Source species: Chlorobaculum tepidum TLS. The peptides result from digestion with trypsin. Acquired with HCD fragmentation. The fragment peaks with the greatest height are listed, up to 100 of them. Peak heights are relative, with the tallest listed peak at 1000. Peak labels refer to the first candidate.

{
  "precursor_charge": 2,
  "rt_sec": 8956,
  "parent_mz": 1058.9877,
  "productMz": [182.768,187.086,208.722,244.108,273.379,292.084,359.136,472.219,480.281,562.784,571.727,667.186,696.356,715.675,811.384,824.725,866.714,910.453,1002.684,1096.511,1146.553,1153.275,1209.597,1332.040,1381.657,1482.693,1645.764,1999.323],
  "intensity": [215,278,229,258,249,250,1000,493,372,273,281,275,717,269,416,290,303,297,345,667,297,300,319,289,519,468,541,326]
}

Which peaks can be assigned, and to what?
480.281 is y4, 696.356 is y6, 811.384 is y7, 910.453 is y8, 1096.511 is y10, 1209.597 is y11, 1381.657 is y13, 1482.693 is y14, 1645.764 is y15, 359.136 is b3, 472.219 is b4, 244.108 is int. GW

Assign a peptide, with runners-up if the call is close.
DGWLYTGDIGEVDSEGYLK
Est. probability: 0.99
Not ruled out: none

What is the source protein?
Long-chain-fatty-acid--CoA ligase, putative (CT1156, Q8KD98), residues 481 to 499.

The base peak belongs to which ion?
The peak at m/z 359.136 is assigned to b3, which represents the first 3 residues (DGW), charge 1+.

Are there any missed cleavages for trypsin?
Count: 0.